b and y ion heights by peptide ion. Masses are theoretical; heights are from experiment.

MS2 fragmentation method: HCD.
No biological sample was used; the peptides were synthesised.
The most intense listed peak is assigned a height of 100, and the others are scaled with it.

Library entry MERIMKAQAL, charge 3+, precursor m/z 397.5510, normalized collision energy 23
132.102 = 41 = y1
203.139 = 7 = y2
417.191 = 2 = b3
430.728 = 4 = b7²⁺
465.781 = 11 = y8²⁺
494.757 = 7 = b8²⁺
530.303 = 100 = y9²⁺
661.316 = 16 = b5
789.411 = 2 = b6
860.448 = 4 = b7

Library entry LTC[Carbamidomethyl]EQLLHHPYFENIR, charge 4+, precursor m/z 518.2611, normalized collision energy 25
175.119 = 2 = y1
215.139 = 13 = b2
339.682 = 1 = y5²⁺
402.246 = 5 = y3
442.563 = 1 = y10³⁺
464.896 = 3 = b11³⁺
469.740 = 25 = y7²⁺
522.944 = 1 = y12³⁺
531.289 = 6 = y4
538.270 = 5 = y8²⁺
565.958 = 3 = y13³⁺
566.782 = 8 = b9²⁺
606.799 = 11 = y9²⁺
619.302 = 79 = y14³⁺
632.271 = 4 = b5
652.984 = 100 = y15³⁺
663.341 = 11 = y10²⁺
678.357 = 15 = y5
696.840 = 2 = b11²⁺
719.883 = 7 = y11²⁺
745.355 = 4 = b6
783.912 = 3 = y12²⁺
848.434 = 4 = y13²⁺
938.473 = 7 = y7
995.498 = 1 = b8

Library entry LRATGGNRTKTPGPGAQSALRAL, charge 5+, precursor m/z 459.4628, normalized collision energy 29
132.102 = 6 = y1
203.139 = 2 = y2
236.666 = 4 = y4²⁺
270.192 = 2 = b2
341.230 = 3 = b3
359.240 = 26 = y3
386.223 = 4 = b11³⁺
413.736 = 2 = b8²⁺
437.581 = 5 = b13³⁺
464.260 = 3 = b9²⁺
469.932 = 2 = b14³⁺
472.324 = 100 = y4
488.939 = 14 = b15³⁺
499.299 = 1 = b5
512.618 = 56 = b16³⁺
528.307 = 10 = b10²⁺
543.361 = 25 = y5
555.304 = 25 = b17³⁺
578.831 = 4 = b11²⁺
584.315 = 11 = b18³⁺
630.393 = 27 = y6
655.868 = 11 = b13²⁺
732.905 = 3 = b15²⁺
768.424 = 5 = b16²⁺